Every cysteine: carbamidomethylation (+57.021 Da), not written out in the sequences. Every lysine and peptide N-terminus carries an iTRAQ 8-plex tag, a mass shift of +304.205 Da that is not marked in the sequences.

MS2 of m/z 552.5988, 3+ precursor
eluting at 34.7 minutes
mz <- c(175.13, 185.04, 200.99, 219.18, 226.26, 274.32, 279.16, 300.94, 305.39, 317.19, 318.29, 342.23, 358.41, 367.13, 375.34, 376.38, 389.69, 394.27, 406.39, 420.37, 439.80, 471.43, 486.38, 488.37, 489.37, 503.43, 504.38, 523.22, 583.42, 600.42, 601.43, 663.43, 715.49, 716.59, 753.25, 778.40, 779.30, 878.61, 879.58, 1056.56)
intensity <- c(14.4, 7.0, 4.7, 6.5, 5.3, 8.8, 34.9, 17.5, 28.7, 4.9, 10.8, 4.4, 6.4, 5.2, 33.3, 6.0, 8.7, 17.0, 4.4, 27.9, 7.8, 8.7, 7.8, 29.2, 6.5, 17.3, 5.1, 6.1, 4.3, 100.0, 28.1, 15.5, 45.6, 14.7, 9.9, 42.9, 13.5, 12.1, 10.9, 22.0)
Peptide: DNEDYDPQTVR [99%]
Molecular formula: C62[13C]7H106N19[15N]O27; Explained intensity: 73%; From protein: ubiquitinyl hydrolase 1 (Usp9x, A0A0G2K2C7); Residues: 638-648
Marked peaks: 175.13 [y1+], 274.32 [y2+], 300.94 [y5++], 375.34 [y3+], 376.38 [y3+ M+1], 420.37 [b1+], 439.80 [y7++], 471.43 [b5++], 486.38 [y4-NH3+], 488.37 [y8-H2O++], 503.43 [y4+], 504.38 [y4+ M+1], 583.42 [y5-NH3+], 600.42 [y5+], 601.43 [y5+ M+1], 663.43 [b3+], 715.49 [y6+], 716.59 [y6+ M+1], 778.40 [b4+], 779.30 [b4+ M+1], 878.61 [y7+], 1056.56 [b6+]

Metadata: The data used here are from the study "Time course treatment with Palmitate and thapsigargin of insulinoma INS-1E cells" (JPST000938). Material from Rattus rattus was analysed. The sample: material: INS-1E insulinoma cells; strain: INS-1E. Protease for the digest: trypsin. These are CID spectra acquired on LTQ Orbitrap Velos. Fragment masses are of low resolution, good to about 0.5 m/z.